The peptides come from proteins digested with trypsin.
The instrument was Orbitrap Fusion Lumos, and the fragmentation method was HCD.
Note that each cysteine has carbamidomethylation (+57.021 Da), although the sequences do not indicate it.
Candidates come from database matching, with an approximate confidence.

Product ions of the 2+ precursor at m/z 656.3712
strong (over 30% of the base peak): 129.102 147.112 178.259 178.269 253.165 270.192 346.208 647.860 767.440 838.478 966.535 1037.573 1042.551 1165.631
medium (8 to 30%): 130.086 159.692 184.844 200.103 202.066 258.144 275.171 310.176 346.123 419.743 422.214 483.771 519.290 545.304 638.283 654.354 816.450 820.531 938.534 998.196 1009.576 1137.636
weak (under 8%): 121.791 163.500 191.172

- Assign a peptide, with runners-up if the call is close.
  LRPESALAQAQK, 99%

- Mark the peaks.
  129.102 (y1-H2O) | 130.086 (y1-NH3) | 147.112 (y1) | 200.103 (AQ internal) | 253.165 (b2-NH3) | 258.144 (y2-NH3) | 270.192 (b2) | 275.171 (y2) | 346.208 (y3) | 419.743 (b8(2+)) | 483.771 (b9(2+)) | 519.290 (b10(2+)) | 545.304 (y5) | 647.860 (precursor-NH3(2+)) | 654.354 (b6) | 767.440 (b7) | 816.450 (y8) | 838.478 (b8) | 966.535 (b9) | 1009.576 (a10) | 1037.573 (b10) | 1042.551 (y10) | 1137.636 (a11) | 1165.631 (b11)

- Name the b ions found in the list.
  b2, b6, b7, b8, b9, b10 and b11.

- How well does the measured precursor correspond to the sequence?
  Calc. m/z 656.3726, error -2.1 ppm.